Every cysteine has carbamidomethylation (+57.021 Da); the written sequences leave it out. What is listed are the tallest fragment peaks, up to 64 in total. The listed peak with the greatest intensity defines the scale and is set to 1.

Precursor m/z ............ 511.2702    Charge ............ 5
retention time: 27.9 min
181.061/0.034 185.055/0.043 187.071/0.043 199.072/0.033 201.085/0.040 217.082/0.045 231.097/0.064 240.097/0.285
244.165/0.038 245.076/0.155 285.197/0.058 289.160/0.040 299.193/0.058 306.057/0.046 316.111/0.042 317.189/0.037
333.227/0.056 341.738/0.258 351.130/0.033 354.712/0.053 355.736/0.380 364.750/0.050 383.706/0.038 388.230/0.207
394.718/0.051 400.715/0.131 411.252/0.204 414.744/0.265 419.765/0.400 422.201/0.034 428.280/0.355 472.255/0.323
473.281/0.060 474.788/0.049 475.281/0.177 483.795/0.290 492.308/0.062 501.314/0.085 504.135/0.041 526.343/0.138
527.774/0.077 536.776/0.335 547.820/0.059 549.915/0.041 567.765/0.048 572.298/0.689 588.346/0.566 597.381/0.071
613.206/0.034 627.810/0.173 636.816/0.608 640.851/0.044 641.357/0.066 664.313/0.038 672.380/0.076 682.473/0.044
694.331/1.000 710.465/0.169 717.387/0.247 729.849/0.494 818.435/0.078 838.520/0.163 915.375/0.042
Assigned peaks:
ion	m/z
y4	473.281
y6	672.380
y7^2	414.744
y8^2	472.255
y9^2	536.776
y10^2	572.298
y11^2	636.816
y12^2	694.331
y13^2	729.849
b4	526.343
b5	597.381
b5^2	299.193
b6	710.465
b6^2	355.736
b7	838.520
b7^2	419.765
b8^2	483.795
b9^2	547.820
b11^2	640.851
y9-18^2	527.774
y11-18^2	627.810
b7-17^2	411.252
b8-18^2	474.788
b8-17^2	475.281
a6	682.473
internal AD	187.071
internal EA	201.085
internal DE-28	217.082
internal DE	245.076
internal ADE	316.111
b11^2 isotope	641.357
Top hit: RKIQALQQQADEAEDRAQGLQR [secure, 99%]
Elemental formula: C104H178N38O37
Monoisotopic mass: 2551.3215 Da
Backbone bonds with an ion: 14 of 21
Protein match: Tropomyosin alpha-4 chain (TPM4, P67936)
Protein positions: 12-33
Taxon: Homo sapiens
Order taken from the database: R1-Q4, A17-Q18, G19-R22

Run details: Organism: Homo sapiens. Proteins were digested with trypsin. Fragmentation method: HCD.